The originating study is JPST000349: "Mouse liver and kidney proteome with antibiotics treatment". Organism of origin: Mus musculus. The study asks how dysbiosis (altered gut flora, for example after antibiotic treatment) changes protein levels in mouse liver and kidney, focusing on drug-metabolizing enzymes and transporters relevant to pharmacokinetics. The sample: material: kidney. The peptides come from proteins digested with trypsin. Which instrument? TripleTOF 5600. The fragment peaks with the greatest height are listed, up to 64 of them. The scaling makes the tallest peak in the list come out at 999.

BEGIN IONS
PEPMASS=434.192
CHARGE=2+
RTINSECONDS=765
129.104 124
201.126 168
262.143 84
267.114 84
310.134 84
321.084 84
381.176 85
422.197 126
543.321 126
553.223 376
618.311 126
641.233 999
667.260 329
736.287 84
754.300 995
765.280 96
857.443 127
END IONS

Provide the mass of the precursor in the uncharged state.
866.369 Da, i.e. (m/z − 1.00728) × 2.

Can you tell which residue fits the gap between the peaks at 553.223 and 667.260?
The gap equals 114.037 and corresponds to asparagine (N), which has a residue mass of 114.043.

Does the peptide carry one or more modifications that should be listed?
Yes, the peptide is modified: carbamidomethylation on C5.

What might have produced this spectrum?
LSNMC[Carbamidomethyl]SR [highly likely]

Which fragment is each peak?
* 201.126 = b2
* 553.223 = y4
* 667.260 = y5
* 736.287 = y6-H2O
* 754.300 = y6

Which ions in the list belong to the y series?
y4, y5 and y6.